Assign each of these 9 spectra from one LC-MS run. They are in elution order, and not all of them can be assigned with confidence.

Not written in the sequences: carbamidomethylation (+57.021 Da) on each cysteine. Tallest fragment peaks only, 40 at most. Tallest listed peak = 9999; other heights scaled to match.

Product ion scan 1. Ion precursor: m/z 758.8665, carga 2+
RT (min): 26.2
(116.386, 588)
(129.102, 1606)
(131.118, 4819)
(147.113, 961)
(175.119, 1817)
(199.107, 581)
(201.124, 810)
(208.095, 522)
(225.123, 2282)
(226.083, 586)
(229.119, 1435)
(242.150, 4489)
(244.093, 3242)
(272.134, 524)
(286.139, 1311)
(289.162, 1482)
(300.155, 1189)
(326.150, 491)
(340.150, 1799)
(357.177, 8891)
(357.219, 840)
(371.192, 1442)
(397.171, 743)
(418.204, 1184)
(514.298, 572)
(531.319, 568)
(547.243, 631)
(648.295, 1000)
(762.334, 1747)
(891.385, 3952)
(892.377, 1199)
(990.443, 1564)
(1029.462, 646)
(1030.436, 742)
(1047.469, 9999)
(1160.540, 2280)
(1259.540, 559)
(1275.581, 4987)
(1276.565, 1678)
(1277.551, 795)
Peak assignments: none made
Peptide matches: no peptide assigned
Precursor neutral mass: 1515.718 Da

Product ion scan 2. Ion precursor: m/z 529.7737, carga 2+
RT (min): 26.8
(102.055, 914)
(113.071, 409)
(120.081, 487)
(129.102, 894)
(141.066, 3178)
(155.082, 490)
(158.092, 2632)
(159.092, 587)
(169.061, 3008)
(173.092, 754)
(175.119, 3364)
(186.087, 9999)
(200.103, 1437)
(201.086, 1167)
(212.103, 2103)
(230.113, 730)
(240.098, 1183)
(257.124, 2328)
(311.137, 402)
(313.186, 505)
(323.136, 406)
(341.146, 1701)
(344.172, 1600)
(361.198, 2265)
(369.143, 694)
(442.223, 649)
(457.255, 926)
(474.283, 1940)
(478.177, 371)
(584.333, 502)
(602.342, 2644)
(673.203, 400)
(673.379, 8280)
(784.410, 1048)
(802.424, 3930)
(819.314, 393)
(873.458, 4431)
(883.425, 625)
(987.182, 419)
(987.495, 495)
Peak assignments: none made
Peptide matches: no confident match
Precursor neutral mass: 1057.533 Da

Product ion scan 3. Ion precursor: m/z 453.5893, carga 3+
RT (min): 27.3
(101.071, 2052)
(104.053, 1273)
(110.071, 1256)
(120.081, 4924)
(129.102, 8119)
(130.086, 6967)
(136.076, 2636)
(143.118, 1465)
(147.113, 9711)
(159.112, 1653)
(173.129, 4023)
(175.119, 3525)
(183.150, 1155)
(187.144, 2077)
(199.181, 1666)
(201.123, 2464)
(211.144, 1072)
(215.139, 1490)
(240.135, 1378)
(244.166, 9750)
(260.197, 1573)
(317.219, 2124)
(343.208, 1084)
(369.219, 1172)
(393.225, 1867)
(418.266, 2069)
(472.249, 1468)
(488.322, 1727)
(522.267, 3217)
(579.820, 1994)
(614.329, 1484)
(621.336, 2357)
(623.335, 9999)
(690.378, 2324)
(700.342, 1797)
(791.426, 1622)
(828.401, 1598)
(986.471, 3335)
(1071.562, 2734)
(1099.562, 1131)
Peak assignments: none made
Peptide matches: unknown
Precursor neutral mass: 1357.746 Da

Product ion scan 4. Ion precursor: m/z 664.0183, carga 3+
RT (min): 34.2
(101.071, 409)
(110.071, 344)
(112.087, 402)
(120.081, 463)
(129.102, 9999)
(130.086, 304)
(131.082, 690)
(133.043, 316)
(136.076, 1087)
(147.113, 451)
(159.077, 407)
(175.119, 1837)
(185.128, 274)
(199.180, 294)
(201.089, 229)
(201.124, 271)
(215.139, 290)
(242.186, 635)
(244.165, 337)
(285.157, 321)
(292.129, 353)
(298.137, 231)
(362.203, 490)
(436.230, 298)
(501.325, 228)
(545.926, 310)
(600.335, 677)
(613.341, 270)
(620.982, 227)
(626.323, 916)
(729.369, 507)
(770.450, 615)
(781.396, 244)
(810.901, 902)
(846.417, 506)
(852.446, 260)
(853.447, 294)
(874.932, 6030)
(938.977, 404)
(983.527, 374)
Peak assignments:
101.071,imm Q
112.087,imm R-17
136.076,imm Y
175.119,y1
242.186,b2
292.129,int GAY
501.325,y4
613.341,y5-17
626.323,y16^3
729.369,y12^2
810.901,y13^2
846.417,y14^2
874.932,y15^2
938.977,y16^2
Peptide matches: {"LKGAYEEGQE(me)QLEAVRR": 0.30, "LKGAYEE(me)GQEQLEAVRR": 0.20, "LKGAYE(me)EGQEQLEAVRR": 0.20, "LKGAYEEGQEQLE(me)AVRR": 0.05}
Precursor neutral mass: 1989.033 Da

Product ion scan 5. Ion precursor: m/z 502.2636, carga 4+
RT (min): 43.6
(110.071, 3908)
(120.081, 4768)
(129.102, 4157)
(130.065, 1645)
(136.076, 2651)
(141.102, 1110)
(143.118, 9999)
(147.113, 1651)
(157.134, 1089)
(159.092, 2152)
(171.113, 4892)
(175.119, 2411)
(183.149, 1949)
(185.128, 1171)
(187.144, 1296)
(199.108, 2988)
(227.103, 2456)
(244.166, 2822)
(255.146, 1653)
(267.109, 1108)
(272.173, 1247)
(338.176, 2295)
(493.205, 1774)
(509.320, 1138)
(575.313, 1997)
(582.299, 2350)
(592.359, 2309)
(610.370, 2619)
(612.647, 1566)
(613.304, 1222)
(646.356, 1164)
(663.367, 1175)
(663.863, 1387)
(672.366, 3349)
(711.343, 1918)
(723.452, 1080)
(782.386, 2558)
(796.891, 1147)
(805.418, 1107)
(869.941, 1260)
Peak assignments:
110.071,imm H
129.102,y1-18
143.118,a2
147.113,y1
171.113,b2
244.166,y2
493.205,int PEEH
612.647,y16^3
663.367,y12-18^2
663.863,y12-18^2 13C
672.366,y12^2
805.418,y14^2
869.941,y15^2
Peptide matches: {"VAPEEHPILLTEAPLNPK with a calcium ion in place of two protons (+37.947 Da) (unlocalised)": 0.40}
Precursor neutral mass: 2005.025 Da

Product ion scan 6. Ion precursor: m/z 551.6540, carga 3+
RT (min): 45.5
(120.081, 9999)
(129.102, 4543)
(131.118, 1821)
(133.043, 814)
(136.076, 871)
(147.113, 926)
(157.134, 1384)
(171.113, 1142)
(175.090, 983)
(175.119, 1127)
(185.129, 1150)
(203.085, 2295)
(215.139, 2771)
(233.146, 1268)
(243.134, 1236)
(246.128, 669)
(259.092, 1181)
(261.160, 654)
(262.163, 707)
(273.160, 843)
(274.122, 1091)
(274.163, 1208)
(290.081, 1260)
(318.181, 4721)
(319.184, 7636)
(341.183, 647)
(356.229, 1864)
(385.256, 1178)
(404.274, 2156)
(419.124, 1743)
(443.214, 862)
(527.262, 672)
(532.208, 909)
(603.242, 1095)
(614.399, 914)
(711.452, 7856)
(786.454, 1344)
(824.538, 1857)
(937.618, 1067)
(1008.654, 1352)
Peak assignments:
133.043,imm C(cam)
175.119,y1
246.128,a2
274.122,b2
356.229,y6^2
385.256,y3
443.214,int EE(me)VA
532.208,int CEE(me)V
614.399,y5
711.452,y6
824.538,y7
937.618,y8
1008.654,y9
Peptide matches: {"ICEE(me)VAIIPTKPLR": 0.40, "ICE(me)EVAIIPTKPLR": 0.40}
Precursor neutral mass: 1651.940 Da

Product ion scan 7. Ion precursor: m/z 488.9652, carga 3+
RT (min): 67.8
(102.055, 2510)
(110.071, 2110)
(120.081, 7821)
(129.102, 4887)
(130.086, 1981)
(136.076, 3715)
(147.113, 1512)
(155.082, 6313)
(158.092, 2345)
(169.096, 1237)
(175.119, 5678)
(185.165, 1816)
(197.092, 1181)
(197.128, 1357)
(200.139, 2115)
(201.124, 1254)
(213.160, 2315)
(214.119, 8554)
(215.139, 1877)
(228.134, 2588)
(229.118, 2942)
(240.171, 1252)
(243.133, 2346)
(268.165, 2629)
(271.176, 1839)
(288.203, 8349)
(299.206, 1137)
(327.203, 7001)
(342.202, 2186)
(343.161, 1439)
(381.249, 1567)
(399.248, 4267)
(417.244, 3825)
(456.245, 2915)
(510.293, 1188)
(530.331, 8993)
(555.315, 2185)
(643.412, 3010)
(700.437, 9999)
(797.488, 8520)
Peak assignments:
102.055,imm E
155.082,int PG
158.092,y1-17
175.119,y1
185.165,int IV-28
197.092,b2-17
200.139,int NI-28
201.124,int VE-28
213.160,int IV
214.119,b2
215.139,int EI-28
228.134,int NI
229.118,int VE
243.133,int EI
268.165,int IPG
299.206,a3
327.203,b3
342.202,int IVE
381.249,int IPGI
399.248,y7^2
417.244,y3
456.245,int NIVE
530.331,y4
555.315,b5
643.412,y5
700.437,y6
797.488,y7
Peptide matches: {"VNIVEIPGILE(me)VR": 0.75}
Precursor neutral mass: 1463.874 Da

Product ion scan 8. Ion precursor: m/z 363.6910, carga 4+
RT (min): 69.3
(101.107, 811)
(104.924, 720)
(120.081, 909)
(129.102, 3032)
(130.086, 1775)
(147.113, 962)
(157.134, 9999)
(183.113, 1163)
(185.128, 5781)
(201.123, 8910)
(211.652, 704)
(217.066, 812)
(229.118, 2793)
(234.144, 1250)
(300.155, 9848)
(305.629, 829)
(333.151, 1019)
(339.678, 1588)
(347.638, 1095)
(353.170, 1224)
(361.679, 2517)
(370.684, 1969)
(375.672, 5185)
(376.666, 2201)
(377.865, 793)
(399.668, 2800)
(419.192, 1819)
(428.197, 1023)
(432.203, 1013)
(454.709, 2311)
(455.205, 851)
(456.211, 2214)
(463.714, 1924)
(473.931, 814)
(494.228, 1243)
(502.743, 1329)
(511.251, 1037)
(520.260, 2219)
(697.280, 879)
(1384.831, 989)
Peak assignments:
101.107,imm K
129.102,y1-18
130.086,y1-17
147.113,y1
234.144,y2
300.155,b3
419.192,y7-18^2
428.197,y7^2
454.709,y8-18^2
455.205,y8-17^2
463.714,y8^2
511.251,y9-18^2
520.260,y9^2
Peptide matches: {"AVEILADIIQNSK plus a calcium ion in place of two protons (+37.947 Da), site not determined": 0.90}
Precursor neutral mass: 1450.735 Da

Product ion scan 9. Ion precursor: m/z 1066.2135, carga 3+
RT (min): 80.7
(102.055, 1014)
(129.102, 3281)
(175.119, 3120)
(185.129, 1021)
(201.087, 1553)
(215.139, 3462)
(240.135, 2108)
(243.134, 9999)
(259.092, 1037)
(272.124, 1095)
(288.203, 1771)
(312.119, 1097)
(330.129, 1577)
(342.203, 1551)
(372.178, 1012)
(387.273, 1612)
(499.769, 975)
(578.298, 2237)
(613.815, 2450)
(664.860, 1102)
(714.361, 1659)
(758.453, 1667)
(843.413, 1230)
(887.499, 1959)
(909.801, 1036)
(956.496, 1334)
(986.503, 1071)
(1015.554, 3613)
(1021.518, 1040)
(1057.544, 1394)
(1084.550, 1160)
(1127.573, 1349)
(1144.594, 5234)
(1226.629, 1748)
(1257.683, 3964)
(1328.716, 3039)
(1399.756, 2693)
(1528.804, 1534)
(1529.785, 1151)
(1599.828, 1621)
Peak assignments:
102.055,imm E
175.119,y1
185.129,int AL
201.087,int EA
215.139,a2
243.134,b2
259.092,int D(me)E
272.124,int AEA
288.203,y2
312.119,int EEA-18
330.129,int EEA
372.178,int D(me)EL
387.273,y3
499.769,y8-17^2
578.298,b10^2
613.815,b11^2
664.860,y11^2
714.361,b6
758.453,y6
843.413,b7
887.499,y7
956.496,b8
1015.554,y8
1021.518,y18^2
1084.550,b9
1127.573,y9-17
1144.594,y9
1226.629,b11
1257.683,y10
1328.716,y11
1399.756,y12
1528.804,y13
1599.828,y14
Peptide matches: {"LEAE(me)KD(me)ELQAALEEAEAALEQEENKVLR": 0.40, "LEAEK(me)D(me)ELQAALEEAEAALEQEENKVLR": 0.20, "LEAEKD(me)E(me)LQAALEEAEAALEQEENKVLR": 0.10, "LEAE(me)K(me)DELQAALEEAEAALEQEENKVLR": 0.10}
Precursor neutral mass: 3195.619 Da

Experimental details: Enzyme: trypsin. Setup: Q Exactive Plus, HCD.